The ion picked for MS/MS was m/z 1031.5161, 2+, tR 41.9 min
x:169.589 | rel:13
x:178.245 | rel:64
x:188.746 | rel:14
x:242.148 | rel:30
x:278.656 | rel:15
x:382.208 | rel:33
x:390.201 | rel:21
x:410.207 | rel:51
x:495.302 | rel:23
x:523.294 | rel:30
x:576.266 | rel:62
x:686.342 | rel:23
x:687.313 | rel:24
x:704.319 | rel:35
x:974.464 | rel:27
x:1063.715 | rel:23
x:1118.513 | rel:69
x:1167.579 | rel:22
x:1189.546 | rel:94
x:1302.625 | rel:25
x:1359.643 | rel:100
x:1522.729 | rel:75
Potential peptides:
1. AGIANLYGLAGSGNVQGEDQK 99%
Molecular formula: C87H140N26O32
Calculated mass: 2061.0127 Da
Precursor error: +2.4 ppm
Explained intensity: 73%
Bond coverage: 10 of 20
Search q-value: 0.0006
Order not shown by the fragments: A1-I3, A4-L6, G11-S12, G13-V15, G17-E18, D19-K21
Annotation: 1359.643 y(14) | 1189.546 y(12) | 1522.729 y(15) | 1118.513 y(11) | 576.266 y(5) | 410.207 b(5)-17 | 704.319 y(6) | 242.148 b(3) | 523.294 b(6)-17 | 974.464 y(9) | 1302.625 y(13) | 686.342 b(7)-17 | 390.201 y(3)

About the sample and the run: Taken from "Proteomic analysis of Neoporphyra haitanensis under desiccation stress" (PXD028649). Material from Pyropia haitanensis was analysed. Sample conditions: material: thalli; treatment: hydrated (control). Digested with trypsin. How were the spectra acquired? On Orbitrap Fusion Lumos, using HCD.